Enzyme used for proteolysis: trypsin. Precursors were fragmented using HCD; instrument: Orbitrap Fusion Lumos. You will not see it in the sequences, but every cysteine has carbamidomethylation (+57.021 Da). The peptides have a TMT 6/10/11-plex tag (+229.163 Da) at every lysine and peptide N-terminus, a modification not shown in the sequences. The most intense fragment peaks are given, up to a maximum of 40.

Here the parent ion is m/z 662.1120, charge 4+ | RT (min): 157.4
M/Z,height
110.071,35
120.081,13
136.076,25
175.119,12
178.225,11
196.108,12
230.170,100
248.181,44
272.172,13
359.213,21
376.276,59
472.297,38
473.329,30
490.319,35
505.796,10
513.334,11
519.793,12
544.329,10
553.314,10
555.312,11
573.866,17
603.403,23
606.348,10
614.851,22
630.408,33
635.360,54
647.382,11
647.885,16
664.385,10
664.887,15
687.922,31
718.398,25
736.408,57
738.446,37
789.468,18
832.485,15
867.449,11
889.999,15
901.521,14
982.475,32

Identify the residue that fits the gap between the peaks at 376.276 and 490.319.
With a residue mass of 114.043, asparagine (N) matches the gap of 114.043.

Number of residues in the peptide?
It has 17 residues.

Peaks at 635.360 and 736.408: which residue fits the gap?
Gap of 101.048 observed, consistent with residue mass 101.048 for threonine (T).

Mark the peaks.
immonium Y	136.076
whole tag	230.170
b1	359.213
y1	376.276
b2	472.297
y2	490.319
internal-KAD	544.329
y6(2+)	573.866
y3	603.403
y7(2+)	630.408
b3	635.360
y8(2+)	687.922
b4-H2O	718.398
b4	736.408
y9(2+)	738.446
y5	789.468
y11(2+)	832.485
b5	867.449
y12(2+)	889.999
b6	982.475

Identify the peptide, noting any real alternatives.
EIYTMDSTTDIKADINK
Conf.: secure, 99%

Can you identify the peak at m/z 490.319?
m/z 490.319 is y2: the last 2 residues (NK), charge 1+.

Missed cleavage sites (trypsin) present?
1, namely after K12.

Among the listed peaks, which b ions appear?
b1, b2, b3, b4, b5 and b6.

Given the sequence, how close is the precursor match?
Theory gives m/z 662.1132; the error is then -1.9 ppm.